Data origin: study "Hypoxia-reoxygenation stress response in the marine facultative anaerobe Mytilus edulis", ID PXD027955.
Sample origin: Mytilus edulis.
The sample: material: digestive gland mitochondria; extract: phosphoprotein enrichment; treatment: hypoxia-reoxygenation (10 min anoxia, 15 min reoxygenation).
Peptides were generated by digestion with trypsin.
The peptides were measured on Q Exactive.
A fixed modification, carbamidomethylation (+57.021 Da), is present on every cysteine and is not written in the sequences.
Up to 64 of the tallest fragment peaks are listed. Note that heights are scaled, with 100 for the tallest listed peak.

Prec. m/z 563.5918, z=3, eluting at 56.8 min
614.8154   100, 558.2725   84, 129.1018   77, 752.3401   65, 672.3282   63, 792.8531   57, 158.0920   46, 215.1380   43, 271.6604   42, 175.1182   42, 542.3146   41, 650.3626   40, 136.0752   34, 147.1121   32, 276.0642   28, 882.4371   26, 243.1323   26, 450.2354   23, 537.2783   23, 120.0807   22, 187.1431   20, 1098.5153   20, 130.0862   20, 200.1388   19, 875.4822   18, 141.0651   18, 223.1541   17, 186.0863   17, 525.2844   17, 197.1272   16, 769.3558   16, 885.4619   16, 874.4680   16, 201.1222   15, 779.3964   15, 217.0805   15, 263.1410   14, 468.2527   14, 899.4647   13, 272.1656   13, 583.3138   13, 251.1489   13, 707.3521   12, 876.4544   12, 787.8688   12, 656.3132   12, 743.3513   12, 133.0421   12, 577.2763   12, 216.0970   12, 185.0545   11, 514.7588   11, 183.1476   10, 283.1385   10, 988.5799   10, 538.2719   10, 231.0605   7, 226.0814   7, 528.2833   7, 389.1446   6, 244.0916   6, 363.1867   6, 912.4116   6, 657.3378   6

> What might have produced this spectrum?
NACDISELEDNPRR (confidence 0.99)

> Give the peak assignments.
  133.04 C(cam) immonium
  158.09 a2
  175.12 y1
  186.09 b2
  201.12 int. IS
  215.14 int. EL-CO
  217.08 int. SE
  243.13 int. EL
  271.66 y4²⁺
  276.06 int. CD
  389.14 int. CDI
  450.24 y7²⁺
  514.76 y8²⁺
  525.28 y4-NH3
  542.31 y4
  558.27 y9²⁺
  614.82 y10²⁺
  657.34 y5
  672.33 y11²⁺
  752.34 y12²⁺
  769.36 y6-NH3
  787.87 y13²⁺
  882.44 y7-NH3
  899.46 y7
  1098.52 y9-NH3

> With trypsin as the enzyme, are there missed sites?
1, C-terminal to R13.